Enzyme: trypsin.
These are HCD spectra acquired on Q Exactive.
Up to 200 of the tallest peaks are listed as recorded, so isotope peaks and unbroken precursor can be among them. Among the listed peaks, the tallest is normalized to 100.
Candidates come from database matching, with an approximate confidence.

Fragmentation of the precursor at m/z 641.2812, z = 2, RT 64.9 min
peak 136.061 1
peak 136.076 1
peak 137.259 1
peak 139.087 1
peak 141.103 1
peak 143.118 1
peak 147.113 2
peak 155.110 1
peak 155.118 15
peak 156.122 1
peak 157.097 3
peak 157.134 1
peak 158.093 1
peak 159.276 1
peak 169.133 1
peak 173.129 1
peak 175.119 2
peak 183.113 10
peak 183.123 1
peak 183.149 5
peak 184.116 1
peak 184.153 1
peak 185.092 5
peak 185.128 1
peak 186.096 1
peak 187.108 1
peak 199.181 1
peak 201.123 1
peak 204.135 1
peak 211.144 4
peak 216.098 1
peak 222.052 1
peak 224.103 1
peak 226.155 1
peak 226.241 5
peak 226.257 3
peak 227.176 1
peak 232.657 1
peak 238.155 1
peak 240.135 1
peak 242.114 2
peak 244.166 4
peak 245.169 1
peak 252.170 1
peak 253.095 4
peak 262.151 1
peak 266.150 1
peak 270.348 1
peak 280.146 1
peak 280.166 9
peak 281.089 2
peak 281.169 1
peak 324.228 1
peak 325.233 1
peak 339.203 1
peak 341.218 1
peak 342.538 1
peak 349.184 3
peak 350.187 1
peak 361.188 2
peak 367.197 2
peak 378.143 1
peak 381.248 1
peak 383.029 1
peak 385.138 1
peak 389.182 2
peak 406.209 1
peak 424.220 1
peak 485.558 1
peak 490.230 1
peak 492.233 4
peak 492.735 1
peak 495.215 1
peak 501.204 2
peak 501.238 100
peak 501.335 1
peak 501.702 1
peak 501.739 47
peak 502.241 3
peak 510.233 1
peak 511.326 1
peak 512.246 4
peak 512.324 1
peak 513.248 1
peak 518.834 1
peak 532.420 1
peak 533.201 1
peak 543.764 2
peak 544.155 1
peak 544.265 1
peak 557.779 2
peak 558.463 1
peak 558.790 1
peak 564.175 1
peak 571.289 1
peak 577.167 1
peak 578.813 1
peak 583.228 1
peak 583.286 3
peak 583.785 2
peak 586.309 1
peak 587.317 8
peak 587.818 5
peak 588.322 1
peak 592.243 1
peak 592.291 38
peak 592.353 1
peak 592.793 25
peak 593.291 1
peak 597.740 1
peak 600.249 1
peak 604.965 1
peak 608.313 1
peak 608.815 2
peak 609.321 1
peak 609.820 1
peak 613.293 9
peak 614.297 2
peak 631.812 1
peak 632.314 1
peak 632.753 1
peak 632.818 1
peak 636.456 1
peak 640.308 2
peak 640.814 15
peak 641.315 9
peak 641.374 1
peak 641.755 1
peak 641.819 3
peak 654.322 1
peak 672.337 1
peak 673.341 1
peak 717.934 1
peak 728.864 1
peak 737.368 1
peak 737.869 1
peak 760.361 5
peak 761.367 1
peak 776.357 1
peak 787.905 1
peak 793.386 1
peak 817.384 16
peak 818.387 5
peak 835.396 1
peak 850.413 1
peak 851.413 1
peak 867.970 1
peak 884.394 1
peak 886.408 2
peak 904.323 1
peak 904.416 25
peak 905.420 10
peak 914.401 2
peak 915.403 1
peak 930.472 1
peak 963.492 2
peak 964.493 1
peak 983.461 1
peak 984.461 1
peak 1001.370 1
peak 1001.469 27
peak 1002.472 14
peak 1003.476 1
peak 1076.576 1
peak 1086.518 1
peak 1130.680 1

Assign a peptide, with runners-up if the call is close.
1. S[Phospho]LPSGFTYSSR | 99%

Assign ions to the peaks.
y9++	501.238
y9++ iso1	501.739
precursor-H3PO4++	592.291
y9	1001.469
precursor-H3PO4++ iso1	592.793
y8	904.416
y7	817.384
y9 iso1	1002.472
b2-H3PO4	183.113
y8 iso1	905.420
b3-H3PO4	280.166
y5	613.293
y7 iso1	818.387
int. LP-CO	183.149
int. PS	185.092
y6	760.361
y9-H2O++	492.233
y4	512.246
a2	253.095
int. LP	211.144
int. PS-CO	157.097
y9++ iso2	502.241
y3	349.184
b4-H3PO4	367.197
y1	175.119
int. PSG	242.114
y5 iso1	614.297
y10++	557.779
b2	281.089
int. PSGF	389.182
y8-H2O	886.408
b5-H3PO4	424.220
Imm-Y	136.076
b6-H3PO4	571.289
y9-H2O++ iso1	492.735
y6 iso1	761.367
b3	378.143
y9-H2O iso1	984.461
int. PSG-H2O	224.103
b2-H3PO4 iso1	184.116
y2	262.151
y9-H2O	983.461
b3-H3PO4 iso1	281.169
precursor-H3PO4++ iso2	593.291
y9 iso2	1003.476
int. PSGFT	490.230
int. PS iso1	186.096
y4 iso1	513.248
b7-H3PO4	672.337
y1-NH3	158.093
b8-H3PO4	835.396
int. LP-CO iso1	184.153
y4-NH3	495.215
y3 iso1	350.187

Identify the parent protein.
DUF1005 family protein (DUF1005) (At4g29310, Q9M0F0), residues 202 to 212; it is shared, with other genes numbering 1.